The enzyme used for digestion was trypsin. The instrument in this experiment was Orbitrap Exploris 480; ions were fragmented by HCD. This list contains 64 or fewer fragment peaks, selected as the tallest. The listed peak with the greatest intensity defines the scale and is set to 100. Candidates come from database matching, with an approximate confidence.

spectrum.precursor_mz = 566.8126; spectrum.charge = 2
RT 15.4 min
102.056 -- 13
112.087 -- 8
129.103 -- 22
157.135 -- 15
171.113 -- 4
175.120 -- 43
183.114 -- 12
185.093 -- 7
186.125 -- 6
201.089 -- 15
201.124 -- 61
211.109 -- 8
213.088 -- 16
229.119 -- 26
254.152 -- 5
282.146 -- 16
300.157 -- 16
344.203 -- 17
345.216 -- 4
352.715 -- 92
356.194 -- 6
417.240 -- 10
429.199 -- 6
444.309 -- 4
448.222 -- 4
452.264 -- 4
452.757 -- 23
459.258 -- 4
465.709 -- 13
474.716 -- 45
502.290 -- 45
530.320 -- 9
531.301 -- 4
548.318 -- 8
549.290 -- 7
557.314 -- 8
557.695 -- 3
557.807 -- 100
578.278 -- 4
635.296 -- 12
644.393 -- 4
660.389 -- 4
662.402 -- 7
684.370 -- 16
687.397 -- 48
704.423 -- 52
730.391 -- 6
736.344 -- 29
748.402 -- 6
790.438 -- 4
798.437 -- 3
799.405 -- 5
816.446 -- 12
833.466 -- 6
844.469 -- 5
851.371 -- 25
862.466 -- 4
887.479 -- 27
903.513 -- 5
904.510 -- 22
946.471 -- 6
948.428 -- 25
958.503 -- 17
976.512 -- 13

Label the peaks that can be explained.
175.12	y1 +R
444.31	y3 +IR
704.42	y5 +PY
352.72	y5 2+
833.47	y6 +E
417.24	y6 2+
904.51	y7 +A
452.76	y7 2+
502.29	y8 2+ +V
229.12	b2 +EV
300.16	b3 +A
429.20	b4 +E
958.50	b8
687.40	y5-NH3
344.20	y5-NH3 2+
816.45	y6-NH3
887.48	y7-NH3
211.11	b2-H2O
282.15	b3-H2O
102.06	a1
201.12	a2
557.81	parent-H2O 2+
171.11	internal VA
201.09	internal AE
112.09	imm R-NH3

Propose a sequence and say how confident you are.
EVAEPYIRR
Confidence: near certain